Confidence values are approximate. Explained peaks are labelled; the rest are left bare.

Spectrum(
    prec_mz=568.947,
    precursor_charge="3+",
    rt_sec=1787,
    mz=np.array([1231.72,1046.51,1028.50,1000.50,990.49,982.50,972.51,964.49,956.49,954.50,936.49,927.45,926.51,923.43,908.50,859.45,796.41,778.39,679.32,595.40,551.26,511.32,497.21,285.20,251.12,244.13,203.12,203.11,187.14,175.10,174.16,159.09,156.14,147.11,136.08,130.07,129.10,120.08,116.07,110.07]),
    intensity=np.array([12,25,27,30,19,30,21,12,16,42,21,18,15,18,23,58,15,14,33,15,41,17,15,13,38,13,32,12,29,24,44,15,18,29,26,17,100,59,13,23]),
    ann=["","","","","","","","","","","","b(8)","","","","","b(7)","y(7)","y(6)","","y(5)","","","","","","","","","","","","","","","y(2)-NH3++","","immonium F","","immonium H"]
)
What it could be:
* LQHVNFGMVQGMSTR: 90%
Chemical formula: C72H117N23O21S2 | Theoretical neutral mass: 1703.8236 Da | Intensity explained: 21% | Residues the ladder does not order: L1-G7, G11-R15

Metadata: Proteins were digested with trypsin.